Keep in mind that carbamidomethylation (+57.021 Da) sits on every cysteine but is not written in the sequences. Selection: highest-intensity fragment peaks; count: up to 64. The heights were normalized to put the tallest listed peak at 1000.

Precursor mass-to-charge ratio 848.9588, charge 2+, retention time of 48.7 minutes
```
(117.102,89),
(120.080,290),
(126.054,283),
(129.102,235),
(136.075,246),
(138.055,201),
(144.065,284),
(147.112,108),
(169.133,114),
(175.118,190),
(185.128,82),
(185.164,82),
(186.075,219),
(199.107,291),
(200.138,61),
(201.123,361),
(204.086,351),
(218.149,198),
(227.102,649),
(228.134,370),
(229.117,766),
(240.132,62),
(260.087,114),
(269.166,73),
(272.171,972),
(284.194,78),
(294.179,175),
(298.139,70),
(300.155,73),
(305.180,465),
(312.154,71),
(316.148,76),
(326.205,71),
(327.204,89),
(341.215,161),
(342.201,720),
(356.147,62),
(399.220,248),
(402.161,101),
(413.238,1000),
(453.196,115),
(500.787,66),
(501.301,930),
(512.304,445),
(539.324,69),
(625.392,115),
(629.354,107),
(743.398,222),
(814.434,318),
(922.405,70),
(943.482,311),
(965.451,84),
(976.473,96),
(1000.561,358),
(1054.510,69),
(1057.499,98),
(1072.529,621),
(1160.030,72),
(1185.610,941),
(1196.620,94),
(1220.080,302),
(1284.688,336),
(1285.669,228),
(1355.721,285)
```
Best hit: DLIAVLEEANQPVSAK (firm)
Formula: C74H125N19O26; Mass error: -0.7 ppm; Share of listed intensity explained: 54%; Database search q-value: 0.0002; Neutral mass: 1695.903 Da; Order taken from the database: D1-L2, P12-V13
Assignments:
  147.112 y1
  218.149 y2
  305.180 y3
  501.301 y5
  629.354 y6
  743.398 y7
  814.434 y8
  943.482 y9
  1072.529 y10
  1185.610 y11
  1284.688 y12
  1355.721 y13
  229.117 b2
  342.201 b3
  413.238 b4
  512.304 b5
  625.392 b6
  1196.620 b11
  129.102 y1-H2O
  200.138 y2-H2O
  1054.510 y10-H2O
  201.123 a2
  185.128 internal-IA
  284.194 internal-IAV

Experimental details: Experimental condition: material: salivary glands (mature females); extract: soluble protein, trypsin digest. The digest was prepared with trypsin. Acquired on Q Exactive Plus.